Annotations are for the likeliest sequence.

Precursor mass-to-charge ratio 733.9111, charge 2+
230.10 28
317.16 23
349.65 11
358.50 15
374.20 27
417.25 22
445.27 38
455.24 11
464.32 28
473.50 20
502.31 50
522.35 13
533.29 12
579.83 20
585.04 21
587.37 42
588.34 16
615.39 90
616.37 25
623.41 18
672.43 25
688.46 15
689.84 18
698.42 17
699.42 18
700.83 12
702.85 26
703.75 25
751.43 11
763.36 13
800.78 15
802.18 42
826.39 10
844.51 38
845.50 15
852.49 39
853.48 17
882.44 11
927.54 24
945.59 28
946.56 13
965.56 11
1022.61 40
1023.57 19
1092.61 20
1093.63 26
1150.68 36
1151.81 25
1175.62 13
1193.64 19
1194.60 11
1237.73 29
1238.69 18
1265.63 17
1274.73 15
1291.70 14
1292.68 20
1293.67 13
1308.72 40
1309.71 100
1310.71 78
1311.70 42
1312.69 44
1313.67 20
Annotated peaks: b1 (317.16) | b2 (374.20) | a3 (417.25) | b3 (445.27) | b4 (502.31) | y4 (522.35) | a5 (587.37) | b5 (615.39) | b5 isotope (616.37) | y5 (623.41) | a6 (688.46) | b6-H2O (698.42) | y6 (751.43) | b7 (844.51) | b7 isotope (845.50) | y7 (852.49) | y7 isotope (853.48) | b8-H2O (927.54) | b8 (945.59) | b8 isotope (946.56) | y8 (965.56) | y9 (1022.61) | y9 isotope (1023.57) | b9 (1092.61) | y10 (1093.63) | y11 (1150.68) | y11 isotope (1151.81) | b10-H2O (1175.62) | b10 (1193.64) | b10 isotope (1194.60) | b11-H2O (1274.73) | b11 (1292.68) | b11 isotope (1293.67)
Peptide candidates:
1. (tmt)-SGAGLTQTFTVR: 99%
Modifications: a TMT 6/10/11-plex tag on the N-terminus
Formula: C61[13C]4H108N17[15N]O20
Calculated mass: 1465.8092 Da
Matched intensity: 51%
Precursor neutral mass: 1465.808 Da
Residues whose order the peaks leave open: none

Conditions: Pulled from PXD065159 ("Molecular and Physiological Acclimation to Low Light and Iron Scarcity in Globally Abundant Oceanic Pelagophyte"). organism=Pelagomonas calceolata. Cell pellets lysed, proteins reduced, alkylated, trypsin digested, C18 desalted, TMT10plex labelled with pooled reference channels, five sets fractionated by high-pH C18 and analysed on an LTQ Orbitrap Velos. Conditions of this sample: strain: CCMP1756; material: cells; medium: Aquil synthetic seawater; mixed conditions: iron replete, deplete and resupply at high and low light, day and night, plus pooled reference; fraction: 3. Protein digestion was performed with trypsin. Instrument: LTQ Orbitrap Velos (fragmentation by CID). Fragment masses are of low resolution, good to about 0.5 m/z.